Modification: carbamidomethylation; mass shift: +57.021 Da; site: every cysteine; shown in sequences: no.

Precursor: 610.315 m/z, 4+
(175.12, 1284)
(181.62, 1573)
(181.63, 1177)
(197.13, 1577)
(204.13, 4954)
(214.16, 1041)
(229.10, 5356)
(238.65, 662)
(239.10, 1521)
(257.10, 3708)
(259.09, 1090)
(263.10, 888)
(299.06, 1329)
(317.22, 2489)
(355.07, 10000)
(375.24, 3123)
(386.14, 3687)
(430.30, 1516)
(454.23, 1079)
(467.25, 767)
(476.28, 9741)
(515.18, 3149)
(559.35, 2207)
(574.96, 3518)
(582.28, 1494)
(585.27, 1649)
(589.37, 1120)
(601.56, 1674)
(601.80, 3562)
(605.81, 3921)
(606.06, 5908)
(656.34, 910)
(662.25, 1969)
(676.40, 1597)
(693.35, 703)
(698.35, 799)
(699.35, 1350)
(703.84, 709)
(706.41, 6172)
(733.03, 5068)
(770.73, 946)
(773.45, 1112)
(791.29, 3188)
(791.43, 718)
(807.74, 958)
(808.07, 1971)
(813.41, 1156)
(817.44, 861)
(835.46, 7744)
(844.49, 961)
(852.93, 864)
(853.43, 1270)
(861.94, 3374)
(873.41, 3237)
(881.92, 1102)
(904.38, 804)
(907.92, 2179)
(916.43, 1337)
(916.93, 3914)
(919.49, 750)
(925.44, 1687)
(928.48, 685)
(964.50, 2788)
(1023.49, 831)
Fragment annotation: none made
Candidate: none found

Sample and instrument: Organism(s): Cricetulus griseus. Digested with trypsin. The mass spectrometer used was Orbitrap Eclipse, with HCD as the fragmentation method.